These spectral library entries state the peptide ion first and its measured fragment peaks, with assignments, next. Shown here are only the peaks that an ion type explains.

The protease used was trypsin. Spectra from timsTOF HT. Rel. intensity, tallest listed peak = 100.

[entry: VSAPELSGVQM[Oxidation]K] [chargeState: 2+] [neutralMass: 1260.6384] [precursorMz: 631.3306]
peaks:
240.13 | 4 "b3-H2O"
422.21 | 8 "y3"
484.24 | 4 "b5"
521.27 | 5 "y4"
578.30 | 11 "y5"
599.33 | 3 "prec-CH4SO++"
622.82 | 4 "prec-NH3++"
665.33 | 16 "y6"
723.37 | 3 "b8-H2O"
778.41 | 10 "y7"
843.46 | 2 "y8-CH4SO"
907.45 | 7 "y8"
940.51 | 8 "y9-CH4SO"
986.50 | 7 "y9-H2O"
1004.51 | 100 "y9"
1075.54 | 5 "y10"
Assignment confidence: firm

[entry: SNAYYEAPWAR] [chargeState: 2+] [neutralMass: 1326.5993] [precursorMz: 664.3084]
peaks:
273.12 | 16 "b3"
446.72 | 15 "y7++"
529.29 | 28 "y4"
600.33 | 30 "y5"
729.37 | 70 "y6"
781.32 | 14 "b7-H2O"
892.43 | 100 "y7"
1055.50 | 15 "y8"
1056.50 | 18 "y8 iso1"
1126.54 | 15 "y9"
Assignment confidence: firm

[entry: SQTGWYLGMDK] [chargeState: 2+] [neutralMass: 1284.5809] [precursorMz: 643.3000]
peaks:
299.13 | 5 "b3-H2O"
317.15 | 5 "b3"
345.16 | 5 "int. TGW"
450.20 | 40 "y4"
542.23 | 6 "b5-H2O"
563.29 | 36 "y5"
590.78 | 17 "y10-H2O++"
726.34 | 17 "y6"
969.45 | 62 "y8"
1070.50 | 100 "y9"
Assignment confidence: firm